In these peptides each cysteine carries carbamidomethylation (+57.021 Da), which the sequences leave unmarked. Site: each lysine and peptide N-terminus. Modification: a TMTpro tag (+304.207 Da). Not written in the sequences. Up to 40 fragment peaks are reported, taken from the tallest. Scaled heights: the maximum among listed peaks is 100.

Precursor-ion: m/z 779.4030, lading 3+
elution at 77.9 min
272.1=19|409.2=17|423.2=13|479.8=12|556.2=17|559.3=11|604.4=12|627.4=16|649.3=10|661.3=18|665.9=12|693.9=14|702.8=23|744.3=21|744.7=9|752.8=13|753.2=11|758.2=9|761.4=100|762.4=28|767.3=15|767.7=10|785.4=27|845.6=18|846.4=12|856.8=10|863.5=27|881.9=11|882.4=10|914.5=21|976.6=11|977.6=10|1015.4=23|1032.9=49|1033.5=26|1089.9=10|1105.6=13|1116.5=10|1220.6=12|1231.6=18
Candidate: WTGLTIEDTTEGTAFHPR
Conf.: confident, 99%
Monoisotopic mass: 2335.1769 Da
Error: +4.4 ppm
Share of listed intensity explained: 53%
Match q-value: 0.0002
What each peak is:
- y2, 272.1
- y3, 409.2
- y4, 556.2
- y5, 627.4
- b3, 649.3
- b9++, 661.3
- b10-H2O++, 702.8
- y7-H2O or b11-H2O++, 767.3
- y7, 785.4
- b5-H2O, 845.6
- b5-H2O M+1, 846.4
- b5, 863.5
- b14-H2O++, 881.9
- y8, 914.5
- b6, 976.6
- y9, 1015.4
- b16++, 1032.9
- b7, 1105.6
- y10, 1116.5
- b8, 1220.6
- y11, 1231.6

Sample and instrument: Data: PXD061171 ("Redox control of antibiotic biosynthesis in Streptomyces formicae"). The sample was obtained from Streptomyces formicae. Experimental condition: material: whole-cell biomass; medium: SFM agar; time: 5 days growth. enzyme=trypsin. Fragmentation by CID; spectra measured on Orbitrap Eclipse. Fragment masses are of low resolution, good to about 0.5 m/z.